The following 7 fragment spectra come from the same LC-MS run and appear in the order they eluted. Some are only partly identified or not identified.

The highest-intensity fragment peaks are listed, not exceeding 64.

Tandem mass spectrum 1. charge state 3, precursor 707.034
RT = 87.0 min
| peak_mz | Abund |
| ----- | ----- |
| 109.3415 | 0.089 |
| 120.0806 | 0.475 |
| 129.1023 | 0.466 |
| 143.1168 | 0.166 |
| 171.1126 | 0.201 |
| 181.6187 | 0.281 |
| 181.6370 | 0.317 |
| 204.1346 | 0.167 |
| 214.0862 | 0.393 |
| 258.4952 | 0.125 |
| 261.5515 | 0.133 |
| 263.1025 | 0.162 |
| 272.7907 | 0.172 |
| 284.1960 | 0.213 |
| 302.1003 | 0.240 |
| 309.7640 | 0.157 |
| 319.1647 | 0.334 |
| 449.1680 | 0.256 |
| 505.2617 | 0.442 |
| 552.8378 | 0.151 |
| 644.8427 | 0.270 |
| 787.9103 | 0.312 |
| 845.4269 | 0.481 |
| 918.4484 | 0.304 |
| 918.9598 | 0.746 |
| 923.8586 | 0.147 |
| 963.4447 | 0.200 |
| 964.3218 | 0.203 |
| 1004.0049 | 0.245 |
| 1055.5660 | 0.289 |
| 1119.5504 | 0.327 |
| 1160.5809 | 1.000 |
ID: LGIFDADVKPSGETAISVDGK
Match probability: 90%
Bonds covered: 7 of 20
Observed mass: 2118.080 Da
Fragment matches: Imm-F 120.0806, y1-H2O 129.1023, a2 143.1168, b2 171.1126, y2 204.1346, b3 284.1960, DAD internal 302.1003, y3 319.1647, FDAD internal 449.1680, y5 505.2617, y13++ 644.8427, y18++ 918.4484, y12 1160.5809

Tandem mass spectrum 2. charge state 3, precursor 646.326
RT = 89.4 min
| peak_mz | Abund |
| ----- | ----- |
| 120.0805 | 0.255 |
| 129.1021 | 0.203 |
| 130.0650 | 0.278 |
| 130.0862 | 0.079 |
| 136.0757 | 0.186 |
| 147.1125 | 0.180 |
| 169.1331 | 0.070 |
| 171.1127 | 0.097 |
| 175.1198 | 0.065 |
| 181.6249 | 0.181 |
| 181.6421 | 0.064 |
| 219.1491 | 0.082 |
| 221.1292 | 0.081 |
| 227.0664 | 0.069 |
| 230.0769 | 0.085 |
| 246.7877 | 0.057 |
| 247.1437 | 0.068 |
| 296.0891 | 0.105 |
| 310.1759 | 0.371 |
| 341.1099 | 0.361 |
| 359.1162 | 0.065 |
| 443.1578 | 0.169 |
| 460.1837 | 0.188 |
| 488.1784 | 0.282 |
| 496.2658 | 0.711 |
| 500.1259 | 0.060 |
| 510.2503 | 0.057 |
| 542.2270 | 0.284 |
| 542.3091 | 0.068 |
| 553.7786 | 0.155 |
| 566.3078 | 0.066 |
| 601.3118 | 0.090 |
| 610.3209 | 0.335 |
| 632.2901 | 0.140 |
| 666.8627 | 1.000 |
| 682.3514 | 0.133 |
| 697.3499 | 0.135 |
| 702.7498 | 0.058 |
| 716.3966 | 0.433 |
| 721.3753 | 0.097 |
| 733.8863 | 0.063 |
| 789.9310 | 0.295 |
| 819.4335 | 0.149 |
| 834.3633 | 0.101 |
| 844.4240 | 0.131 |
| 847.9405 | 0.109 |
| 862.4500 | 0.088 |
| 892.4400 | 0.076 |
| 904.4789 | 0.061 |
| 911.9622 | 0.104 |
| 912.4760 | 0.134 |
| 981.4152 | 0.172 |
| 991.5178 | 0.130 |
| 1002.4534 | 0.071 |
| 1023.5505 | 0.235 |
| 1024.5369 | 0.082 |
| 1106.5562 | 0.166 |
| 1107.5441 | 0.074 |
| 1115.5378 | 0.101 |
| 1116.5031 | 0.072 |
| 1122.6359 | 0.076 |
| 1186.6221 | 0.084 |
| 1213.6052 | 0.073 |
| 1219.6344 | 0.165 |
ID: EN(+0.98)NFVILDVRPEAEYK
Match probability: 65%
Also possible: ENN(+0.98)FVILDVRPEAEYK 35%
The fragments leave the site open.
Observed mass: 1935.956 Da
Fragment matches (top candidate): Imm-F 120.0805, y1-H2O 129.1021, y1-NH3 130.0862, Imm-Y 136.0757, y1 147.1125, FV-CO internal 219.1491, b2-H2O 227.0664, N(+0.98)N internal 230.0769, FV internal 247.1437, y2 310.1759, b3-H2O 341.1099, b3 359.1162, b4-H2O 488.1784, y8++ 496.2658, y4 510.2503, y9++ 553.7786, b10++ 601.3118, y10++ 610.3209, y11++ 666.8627, y12++ 716.3966, y13++ 789.9310, y7 892.4400, y15++ 904.4789, y8 991.5178, y9 1106.5562, y10 1219.6344

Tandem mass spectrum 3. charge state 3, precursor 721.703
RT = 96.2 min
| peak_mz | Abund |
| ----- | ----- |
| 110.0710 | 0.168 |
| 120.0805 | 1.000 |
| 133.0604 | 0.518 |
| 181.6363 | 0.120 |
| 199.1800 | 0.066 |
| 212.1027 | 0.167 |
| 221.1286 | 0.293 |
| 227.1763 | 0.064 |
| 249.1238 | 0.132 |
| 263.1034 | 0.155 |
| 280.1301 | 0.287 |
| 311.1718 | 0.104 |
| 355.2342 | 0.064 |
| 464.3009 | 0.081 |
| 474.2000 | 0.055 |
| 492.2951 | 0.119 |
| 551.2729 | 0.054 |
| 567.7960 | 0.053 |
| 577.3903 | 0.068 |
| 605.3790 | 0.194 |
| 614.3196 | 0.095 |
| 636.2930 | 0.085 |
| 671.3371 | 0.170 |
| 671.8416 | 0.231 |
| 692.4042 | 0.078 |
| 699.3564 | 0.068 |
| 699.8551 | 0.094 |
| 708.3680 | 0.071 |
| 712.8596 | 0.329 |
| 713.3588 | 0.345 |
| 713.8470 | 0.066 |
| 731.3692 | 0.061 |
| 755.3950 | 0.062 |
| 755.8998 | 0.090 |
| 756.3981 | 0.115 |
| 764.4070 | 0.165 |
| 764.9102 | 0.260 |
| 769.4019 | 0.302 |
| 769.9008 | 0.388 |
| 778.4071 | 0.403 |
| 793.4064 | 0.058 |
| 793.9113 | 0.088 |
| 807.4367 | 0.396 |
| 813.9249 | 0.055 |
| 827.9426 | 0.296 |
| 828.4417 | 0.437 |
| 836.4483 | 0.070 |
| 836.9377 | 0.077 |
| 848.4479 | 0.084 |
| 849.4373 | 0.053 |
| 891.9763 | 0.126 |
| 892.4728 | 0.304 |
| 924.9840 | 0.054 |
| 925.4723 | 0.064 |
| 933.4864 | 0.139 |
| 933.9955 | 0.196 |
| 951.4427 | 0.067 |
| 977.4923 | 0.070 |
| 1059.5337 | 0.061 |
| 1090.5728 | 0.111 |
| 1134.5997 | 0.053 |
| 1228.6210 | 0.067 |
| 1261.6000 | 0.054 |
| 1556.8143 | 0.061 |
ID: LLQHLSDPWHNTIVQTFN
Match probability: 99%
Bonds covered: 13 of 17
Observed mass: 2162.087 Da
Fragment matches: Imm-H 110.0710, Imm-F 120.0805, y1 133.0604, a2 199.1800, TF-CO internal 221.1286, b2 227.1763, TF internal 249.1238, y2-NH3 263.1034, y2 280.1301, b3 355.2342, a4 464.3009, b4 492.2951, b5 605.3790, b10++ 614.3196, PWHNT internal 636.2930, b11++ 671.3371, b11++ M+1 671.8416, b12-H2O++ 712.8596, b12-H2O++ M+1 713.3588, b13-H2O++ 769.4019, b13-NH3++ 769.9008, b13++ 778.4071, b7 807.4367, b14++ 827.9426, b14++ M+1 828.4417, b15++ 891.9763, b16-H2O++ 933.4864, b16-H2O++ M+1 933.9955, b9 1090.5728

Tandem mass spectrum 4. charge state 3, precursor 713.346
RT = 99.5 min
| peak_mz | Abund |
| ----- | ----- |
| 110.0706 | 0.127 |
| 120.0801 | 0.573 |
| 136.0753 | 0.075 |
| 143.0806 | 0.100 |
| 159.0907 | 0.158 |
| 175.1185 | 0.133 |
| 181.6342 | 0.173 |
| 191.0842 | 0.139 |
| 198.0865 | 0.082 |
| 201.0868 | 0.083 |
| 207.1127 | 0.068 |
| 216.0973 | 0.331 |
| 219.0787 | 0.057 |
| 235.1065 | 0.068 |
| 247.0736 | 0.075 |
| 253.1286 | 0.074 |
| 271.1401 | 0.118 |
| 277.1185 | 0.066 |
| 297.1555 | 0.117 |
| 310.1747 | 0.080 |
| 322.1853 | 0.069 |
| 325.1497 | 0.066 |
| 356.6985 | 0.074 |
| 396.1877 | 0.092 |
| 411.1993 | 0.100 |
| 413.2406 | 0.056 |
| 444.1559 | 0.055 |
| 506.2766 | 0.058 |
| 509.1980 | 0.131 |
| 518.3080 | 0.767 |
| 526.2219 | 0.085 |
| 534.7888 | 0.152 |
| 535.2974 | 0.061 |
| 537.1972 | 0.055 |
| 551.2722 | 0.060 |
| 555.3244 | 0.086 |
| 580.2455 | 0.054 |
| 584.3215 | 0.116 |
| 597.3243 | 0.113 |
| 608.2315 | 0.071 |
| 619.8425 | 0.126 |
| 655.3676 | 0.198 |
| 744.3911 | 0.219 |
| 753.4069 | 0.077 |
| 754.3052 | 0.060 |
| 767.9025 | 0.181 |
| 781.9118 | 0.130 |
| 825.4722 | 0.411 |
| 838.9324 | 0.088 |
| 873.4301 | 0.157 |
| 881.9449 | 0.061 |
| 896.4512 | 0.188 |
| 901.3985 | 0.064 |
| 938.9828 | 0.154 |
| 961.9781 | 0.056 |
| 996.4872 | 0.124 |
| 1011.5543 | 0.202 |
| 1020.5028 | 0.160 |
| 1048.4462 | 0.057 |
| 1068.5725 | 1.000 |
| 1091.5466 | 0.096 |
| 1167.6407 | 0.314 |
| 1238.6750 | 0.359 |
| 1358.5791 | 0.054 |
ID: AGSMDNGD(-18.01)GIAVGWLGHPVFR
Match probability: 85%
Also possible: other 15%
Bonds covered: 15 of 20
Observed mass: 2137.016 Da
Fragment matches: Imm-H 110.0706, Imm-F 120.0801, Imm-W 159.0907, y1 175.1185, SM-CO internal 191.0842, b3-H2O 198.0865, b3 216.0973, SM internal 219.0787, MD internal 247.0736, y2 322.1853, GD(-18.01)GI internal 325.1497, y6++ 356.6985, y7++ 413.2406, b5-H2O 444.1559, y8++ 506.2766, y4 518.3080, y9++ 534.7888, y10++ 584.3215, y11++ 619.8425, y5 655.3676, y14-H2O++ 744.3911, y14++ 753.4069, y15++ 781.9118, y7 825.4722, y16++ 838.9324, y17++ 896.4512, y18++ 961.9781, y19-H2O++ 996.4872, y8 1011.5543, y9 1068.5725, y10 1167.6407, y11 1238.6750

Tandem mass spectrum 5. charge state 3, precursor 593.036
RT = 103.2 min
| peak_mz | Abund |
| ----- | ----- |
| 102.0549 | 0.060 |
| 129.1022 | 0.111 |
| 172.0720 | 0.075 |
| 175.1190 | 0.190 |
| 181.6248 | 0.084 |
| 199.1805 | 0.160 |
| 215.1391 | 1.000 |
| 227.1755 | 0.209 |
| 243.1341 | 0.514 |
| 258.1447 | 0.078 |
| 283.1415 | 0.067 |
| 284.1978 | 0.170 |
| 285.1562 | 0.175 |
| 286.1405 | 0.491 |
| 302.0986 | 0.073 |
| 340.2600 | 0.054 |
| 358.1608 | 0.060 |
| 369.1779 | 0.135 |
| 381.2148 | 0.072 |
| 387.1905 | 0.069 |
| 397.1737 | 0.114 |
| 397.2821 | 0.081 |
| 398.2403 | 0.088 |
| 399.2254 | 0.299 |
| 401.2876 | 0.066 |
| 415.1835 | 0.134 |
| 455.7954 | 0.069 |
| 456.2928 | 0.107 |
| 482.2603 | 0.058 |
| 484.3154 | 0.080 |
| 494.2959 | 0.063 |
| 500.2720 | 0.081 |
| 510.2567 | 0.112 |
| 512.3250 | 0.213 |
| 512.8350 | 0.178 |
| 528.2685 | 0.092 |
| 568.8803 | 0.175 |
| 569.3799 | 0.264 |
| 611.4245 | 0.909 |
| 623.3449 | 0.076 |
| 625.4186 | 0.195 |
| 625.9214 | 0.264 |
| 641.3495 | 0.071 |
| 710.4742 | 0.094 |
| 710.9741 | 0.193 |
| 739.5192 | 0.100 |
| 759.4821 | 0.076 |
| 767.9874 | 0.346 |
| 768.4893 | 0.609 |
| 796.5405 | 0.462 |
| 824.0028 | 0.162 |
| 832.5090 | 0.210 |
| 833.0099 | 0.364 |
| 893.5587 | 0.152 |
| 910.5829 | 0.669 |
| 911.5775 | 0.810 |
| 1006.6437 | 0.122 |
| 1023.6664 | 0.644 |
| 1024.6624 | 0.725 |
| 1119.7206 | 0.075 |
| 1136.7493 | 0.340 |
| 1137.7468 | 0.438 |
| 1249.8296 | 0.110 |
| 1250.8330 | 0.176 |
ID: IENGLLLLN(+0.98)GKPLLIR
Match probability: 98%
Bonds covered: 12 of 15
Observed mass: 1776.086 Da
Fragment matches: Imm-E 102.0549, NG internal 172.0720, y1 175.1190, LL-CO internal 199.1805, a2 215.1391, LL internal 227.1755, b2 243.1341, GLL internal 284.1978, NGL internal 285.1562, LN(+0.98)G internal 286.1405, LLL internal 340.2600, b4-NH3 397.1737, GLLL internal 397.2821, LLN(+0.98)G internal 399.2254, y3 401.2876, y8++ 456.2928, b5-NH3 510.2567, y9++ 512.8350, y10++ 569.3799, y5 611.4245, b6-NH3 623.3449, y11++ 625.9214, y13++ 710.9741, y6 739.5192, y14-NH3++ 759.4821, y14++ 767.9874, y14++ M+1 768.4893, y7 796.5405, y15-NH3++ 824.0028, y15++ 832.5090, y15++ M+1 833.0099, y8 911.5775, y9 1024.6624, y10 1137.7468, y11 1250.8330

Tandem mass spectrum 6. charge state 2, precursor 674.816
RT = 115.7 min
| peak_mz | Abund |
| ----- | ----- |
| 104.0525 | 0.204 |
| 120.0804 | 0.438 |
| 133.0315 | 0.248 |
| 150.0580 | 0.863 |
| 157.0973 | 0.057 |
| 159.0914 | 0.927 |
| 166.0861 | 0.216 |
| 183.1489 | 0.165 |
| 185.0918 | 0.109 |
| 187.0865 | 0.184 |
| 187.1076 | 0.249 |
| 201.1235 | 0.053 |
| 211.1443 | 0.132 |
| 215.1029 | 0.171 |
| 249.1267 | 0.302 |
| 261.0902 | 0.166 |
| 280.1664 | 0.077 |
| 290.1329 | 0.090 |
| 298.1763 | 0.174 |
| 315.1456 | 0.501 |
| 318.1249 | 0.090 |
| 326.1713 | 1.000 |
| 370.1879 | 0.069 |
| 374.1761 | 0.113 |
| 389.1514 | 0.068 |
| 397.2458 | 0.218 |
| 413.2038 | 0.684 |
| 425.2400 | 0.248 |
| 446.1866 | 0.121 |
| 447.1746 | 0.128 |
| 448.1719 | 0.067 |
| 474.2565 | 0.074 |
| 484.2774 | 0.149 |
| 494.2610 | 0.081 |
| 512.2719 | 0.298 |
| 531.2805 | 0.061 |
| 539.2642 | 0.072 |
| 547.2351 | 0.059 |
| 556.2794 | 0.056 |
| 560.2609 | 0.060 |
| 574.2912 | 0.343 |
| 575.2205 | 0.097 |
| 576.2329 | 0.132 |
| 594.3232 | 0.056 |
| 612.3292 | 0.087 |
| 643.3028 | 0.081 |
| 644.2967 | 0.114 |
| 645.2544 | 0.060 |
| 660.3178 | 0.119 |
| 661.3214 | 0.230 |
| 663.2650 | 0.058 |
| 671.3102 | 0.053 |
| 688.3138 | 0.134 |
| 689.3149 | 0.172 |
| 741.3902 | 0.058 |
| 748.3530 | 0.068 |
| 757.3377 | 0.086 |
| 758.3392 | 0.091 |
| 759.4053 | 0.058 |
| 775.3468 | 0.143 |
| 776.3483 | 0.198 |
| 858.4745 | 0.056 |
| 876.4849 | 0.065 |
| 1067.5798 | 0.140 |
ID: GAWMELSPLDVM
Match probability: 99%
Bonds covered: 6 of 11
Observed mass: 1347.617 Da
Fragment matches: Imm-M 104.0525, y1 150.0580, Imm-W 159.0914, y2 249.1267, LSP-H2O internal 280.1664, LSP internal 298.1763, b3 315.1456, PLD internal 326.1713, MEL internal 374.1761, SPLD internal 413.2038, PLDV internal 425.2400, b4 446.1866, y5-H2O 556.2794, y5 574.2912, a6 660.3178, y6 661.3214, b6 688.3138, b7-H2O 757.3377, b7 775.3468

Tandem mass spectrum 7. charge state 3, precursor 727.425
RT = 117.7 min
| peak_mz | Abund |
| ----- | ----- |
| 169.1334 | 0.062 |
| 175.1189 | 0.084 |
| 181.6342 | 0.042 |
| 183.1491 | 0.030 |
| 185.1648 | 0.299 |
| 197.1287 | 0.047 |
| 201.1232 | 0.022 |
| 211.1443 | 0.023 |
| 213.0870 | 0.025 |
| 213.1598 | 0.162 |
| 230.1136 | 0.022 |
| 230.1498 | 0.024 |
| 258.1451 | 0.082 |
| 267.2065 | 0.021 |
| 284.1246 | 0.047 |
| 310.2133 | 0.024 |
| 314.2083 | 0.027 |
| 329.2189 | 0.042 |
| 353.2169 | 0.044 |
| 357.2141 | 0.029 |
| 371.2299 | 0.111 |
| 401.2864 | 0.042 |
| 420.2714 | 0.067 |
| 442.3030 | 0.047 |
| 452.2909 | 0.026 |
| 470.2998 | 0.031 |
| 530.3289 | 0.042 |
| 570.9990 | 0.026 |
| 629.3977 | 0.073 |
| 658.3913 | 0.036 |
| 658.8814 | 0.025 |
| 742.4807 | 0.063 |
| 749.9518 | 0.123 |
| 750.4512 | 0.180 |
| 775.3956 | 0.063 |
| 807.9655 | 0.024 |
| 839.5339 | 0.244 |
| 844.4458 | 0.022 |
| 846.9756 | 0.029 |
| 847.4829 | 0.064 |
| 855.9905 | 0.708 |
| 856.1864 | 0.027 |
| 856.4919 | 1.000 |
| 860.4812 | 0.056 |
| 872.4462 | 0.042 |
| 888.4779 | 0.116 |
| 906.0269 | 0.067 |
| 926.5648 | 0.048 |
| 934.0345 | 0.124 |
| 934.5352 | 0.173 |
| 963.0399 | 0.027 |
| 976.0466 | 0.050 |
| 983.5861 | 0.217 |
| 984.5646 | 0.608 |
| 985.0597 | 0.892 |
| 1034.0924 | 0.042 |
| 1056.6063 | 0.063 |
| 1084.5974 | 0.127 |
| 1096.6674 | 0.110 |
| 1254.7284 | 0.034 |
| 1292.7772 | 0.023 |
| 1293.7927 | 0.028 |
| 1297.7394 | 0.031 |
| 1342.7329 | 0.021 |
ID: IVTGVPDAIPVIGSPLVELLR plus a sodium ion in place of a proton (+21.982 Da), site not determined
Match probability: 90%
Observed mass: 2179.253 Da
Fragment matches: VP-CO internal 169.1334, y1 175.1189, IP-CO internal 183.1491, a2 185.1648, VP internal 197.1287, VT internal 201.1232, IP internal 211.1443, b2 213.1598, VTG internal 258.1451, IPV internal 310.2133, b3 314.2083, b4-H2O 353.2169, VTGV internal 357.2141, b4 371.2299, y3 401.2864, y7++ 420.2714, a5 442.3030, b5-H2O 452.2909, b5 470.2998, y4 530.3289, y5 629.3977, y6 742.4807, b8 775.3956, y7 839.5339, y16-NH3++ 847.4829, y16++ 855.9905, y16++ M+1 856.4919, a9 860.4812, b9 888.4779, y8 926.5648, y18++ 934.0345, y18++ M+1 934.5352, y19-NH3++ 976.0466, y9 983.5861, y19++ 984.5646, y19++ M+1 985.0597, y20++ 1034.0924, a11 1056.6063, b11 1084.5974, y10 1096.6674

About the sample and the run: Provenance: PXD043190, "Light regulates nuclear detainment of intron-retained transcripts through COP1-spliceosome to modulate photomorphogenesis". The sample material stems from Arabidopsis thaliana. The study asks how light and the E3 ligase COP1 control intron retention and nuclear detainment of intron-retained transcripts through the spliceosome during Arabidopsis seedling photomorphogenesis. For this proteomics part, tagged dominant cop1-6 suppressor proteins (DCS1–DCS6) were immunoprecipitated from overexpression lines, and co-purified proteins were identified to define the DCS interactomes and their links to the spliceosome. The sample: genotype: DCS3 overexpression (HA tag); treatment: immunoprecipitation bait DCS3 (HA tag). Digestion was done with trypsin. Note that the data were acquired on Orbitrap Fusion with HCD fragmentation.